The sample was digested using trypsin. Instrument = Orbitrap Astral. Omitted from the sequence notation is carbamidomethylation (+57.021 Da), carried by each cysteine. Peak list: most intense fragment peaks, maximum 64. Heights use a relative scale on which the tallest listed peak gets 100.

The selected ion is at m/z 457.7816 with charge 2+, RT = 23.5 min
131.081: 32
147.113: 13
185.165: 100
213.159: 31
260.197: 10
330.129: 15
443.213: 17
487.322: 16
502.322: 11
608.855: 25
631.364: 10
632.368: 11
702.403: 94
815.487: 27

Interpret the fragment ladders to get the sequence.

The neutral mass of the precursor (m/z 457.7816, 2+) is 913.549 Da.

y ladder from the C-terminus, baseline water + proton = 19.018:
y1 147.113: +128.095 = K
y2 260.197: +113.084 = L/I
y4 502.322: +242.125 = perhaps E + L/I, or K + N (order unknown)
y5 631.364: +129.042 = E
y6 702.403: +71.039 = A
y7 815.487: +113.084 = L/I
Going from the last y ion to the whole peptide (MH+): 99.07 = V

From these steps alone: VLAE<gap 242.125>LK. I and L are not distinguished.

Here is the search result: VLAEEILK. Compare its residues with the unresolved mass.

242.125: EI, 242.127 by calculation
The whole peptide comes to 913.548 Da, against 913.549 measured.

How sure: high, 99%
Peaks accounted for:
147.11,y1
260.20,y2
502.32,y4
631.36,y5
702.40,y6
815.49,y7
213.16,b2
185.17,a2
330.13,int(AEE)
443.21,int(LAEE)